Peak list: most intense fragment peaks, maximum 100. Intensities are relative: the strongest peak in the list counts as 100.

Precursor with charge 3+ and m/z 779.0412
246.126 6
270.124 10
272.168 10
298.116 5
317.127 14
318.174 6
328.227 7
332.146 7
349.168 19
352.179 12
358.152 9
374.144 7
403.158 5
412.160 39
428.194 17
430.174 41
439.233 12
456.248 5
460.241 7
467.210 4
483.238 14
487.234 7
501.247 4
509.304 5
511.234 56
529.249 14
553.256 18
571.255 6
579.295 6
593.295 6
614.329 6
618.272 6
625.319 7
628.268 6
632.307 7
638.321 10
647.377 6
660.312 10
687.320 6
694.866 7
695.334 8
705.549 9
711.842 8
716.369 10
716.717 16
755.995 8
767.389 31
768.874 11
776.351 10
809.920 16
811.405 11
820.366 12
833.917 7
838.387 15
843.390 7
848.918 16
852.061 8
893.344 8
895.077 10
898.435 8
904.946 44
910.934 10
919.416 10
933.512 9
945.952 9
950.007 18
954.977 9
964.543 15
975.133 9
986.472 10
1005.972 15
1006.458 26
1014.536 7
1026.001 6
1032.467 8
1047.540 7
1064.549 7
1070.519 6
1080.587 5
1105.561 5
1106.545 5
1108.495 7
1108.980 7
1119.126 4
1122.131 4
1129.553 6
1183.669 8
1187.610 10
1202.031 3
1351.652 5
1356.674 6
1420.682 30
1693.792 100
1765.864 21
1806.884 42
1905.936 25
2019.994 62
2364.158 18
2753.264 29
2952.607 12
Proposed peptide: EWNVIC(+57.02)ITDVVYNHTAAN(+0.98)SK
How sure: 85%
Formula: C102H155N27O34S
Bonds covered: 11 of 19
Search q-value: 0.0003
Protein match: Glycogen debranching enzyme (AGL, P35573)
Species: Homo sapiens
Neutral mass: 2334.102 Da
Residues the ladder does not order: E1-W2, D9-V11, N13-T15, N18-K20
Identified fragments: 246.126 -> y5^2, 298.116 -> b2-18, 332.146 -> y3-17, 349.168 -> y3, 412.160 -> b3-18, 430.174 -> b3, 487.234 -> internal NVIC(+57.02), 501.247 -> a4, 511.234 -> b4-18, 529.249 -> b4, 660.312 -> y12^2, 767.389 -> y14^2, 838.387 -> y15-18^2, 843.390 -> y8, 1006.458 -> y9, 1420.682 -> y13, 1693.792 -> y15, 1806.884 -> y16, 1905.936 -> y17, 2019.994 -> y18

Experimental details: The sample material stems from Homo sapiens. Protease used: trypsin. Acquisition instrument: timsTOF Pro. Fragment m/z values are singly charged equivalents where a charge could be assigned, and as recorded otherwise.